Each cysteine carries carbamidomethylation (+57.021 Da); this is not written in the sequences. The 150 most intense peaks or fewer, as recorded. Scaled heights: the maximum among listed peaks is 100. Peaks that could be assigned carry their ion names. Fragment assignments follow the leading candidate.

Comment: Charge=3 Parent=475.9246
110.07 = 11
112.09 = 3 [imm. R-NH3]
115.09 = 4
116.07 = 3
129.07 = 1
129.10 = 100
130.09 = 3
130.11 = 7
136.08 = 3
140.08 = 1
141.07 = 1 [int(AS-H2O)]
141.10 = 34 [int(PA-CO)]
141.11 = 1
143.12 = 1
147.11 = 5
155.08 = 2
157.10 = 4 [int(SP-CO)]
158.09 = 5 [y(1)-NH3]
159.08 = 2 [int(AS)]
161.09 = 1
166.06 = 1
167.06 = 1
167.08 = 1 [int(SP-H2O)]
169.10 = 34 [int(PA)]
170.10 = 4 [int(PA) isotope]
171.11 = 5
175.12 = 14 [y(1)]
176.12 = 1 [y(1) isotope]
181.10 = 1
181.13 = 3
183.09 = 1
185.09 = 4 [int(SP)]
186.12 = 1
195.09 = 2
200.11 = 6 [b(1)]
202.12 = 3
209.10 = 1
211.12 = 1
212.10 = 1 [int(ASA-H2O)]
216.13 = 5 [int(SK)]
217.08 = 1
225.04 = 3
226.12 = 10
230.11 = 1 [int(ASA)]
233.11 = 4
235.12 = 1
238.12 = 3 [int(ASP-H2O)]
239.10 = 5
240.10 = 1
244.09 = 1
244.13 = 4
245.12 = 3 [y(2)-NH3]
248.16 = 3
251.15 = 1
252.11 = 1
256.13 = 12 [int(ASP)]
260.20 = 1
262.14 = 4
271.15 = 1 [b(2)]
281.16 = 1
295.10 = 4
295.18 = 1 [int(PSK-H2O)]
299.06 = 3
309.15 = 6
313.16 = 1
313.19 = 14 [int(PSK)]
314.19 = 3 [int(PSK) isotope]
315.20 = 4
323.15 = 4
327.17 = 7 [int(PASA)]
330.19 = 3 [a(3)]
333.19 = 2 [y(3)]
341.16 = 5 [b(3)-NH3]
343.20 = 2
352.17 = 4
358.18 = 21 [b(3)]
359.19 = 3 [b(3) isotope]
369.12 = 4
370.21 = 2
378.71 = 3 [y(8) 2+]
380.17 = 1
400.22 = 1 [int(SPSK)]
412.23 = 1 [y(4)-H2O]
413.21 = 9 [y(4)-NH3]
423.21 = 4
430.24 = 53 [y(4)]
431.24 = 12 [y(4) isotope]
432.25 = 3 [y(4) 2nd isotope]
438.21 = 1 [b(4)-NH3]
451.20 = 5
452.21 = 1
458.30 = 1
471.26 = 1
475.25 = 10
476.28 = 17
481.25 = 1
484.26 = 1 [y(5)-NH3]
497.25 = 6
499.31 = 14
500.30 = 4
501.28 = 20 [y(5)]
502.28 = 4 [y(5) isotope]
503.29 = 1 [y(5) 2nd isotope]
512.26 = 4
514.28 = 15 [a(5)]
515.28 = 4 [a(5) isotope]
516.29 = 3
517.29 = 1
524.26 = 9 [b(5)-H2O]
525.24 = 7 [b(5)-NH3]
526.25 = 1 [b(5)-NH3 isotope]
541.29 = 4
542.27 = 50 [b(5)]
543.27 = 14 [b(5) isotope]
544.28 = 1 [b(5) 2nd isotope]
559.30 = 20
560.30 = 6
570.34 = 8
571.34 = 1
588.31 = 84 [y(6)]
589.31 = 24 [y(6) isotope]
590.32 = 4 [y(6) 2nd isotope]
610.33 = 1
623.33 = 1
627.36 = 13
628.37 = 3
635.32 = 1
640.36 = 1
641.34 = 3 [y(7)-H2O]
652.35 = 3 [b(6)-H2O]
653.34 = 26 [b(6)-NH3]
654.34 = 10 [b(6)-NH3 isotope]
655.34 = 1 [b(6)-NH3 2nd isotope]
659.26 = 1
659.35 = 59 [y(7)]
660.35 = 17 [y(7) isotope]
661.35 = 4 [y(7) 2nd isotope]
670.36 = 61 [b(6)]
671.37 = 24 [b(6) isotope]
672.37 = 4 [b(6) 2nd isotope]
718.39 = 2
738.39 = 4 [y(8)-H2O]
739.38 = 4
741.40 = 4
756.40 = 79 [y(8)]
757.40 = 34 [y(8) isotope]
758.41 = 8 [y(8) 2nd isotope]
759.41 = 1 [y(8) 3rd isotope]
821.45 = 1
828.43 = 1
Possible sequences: {"[+43.0058]-RASPSKPASAPASR": 0.99}
Calculated monoisotopic mass: 1424.7484 Da
Precursor mass error: +2.5 ppm
Explained intensity: 69%
Protein: Microtubule-associated protein 4 (MAP4, P27816)
Observed mass: 1424.752 Da

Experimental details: The sample under study is from Homo sapiens. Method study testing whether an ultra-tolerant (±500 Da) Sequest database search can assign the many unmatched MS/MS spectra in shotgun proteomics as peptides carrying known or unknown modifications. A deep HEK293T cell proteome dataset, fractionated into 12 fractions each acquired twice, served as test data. Conditions of this sample: strain: HEK293T; material: cells; method: Q Exactive, data-dependent MS/MS. The protease used was trypsin. Fragmentation type: HCD.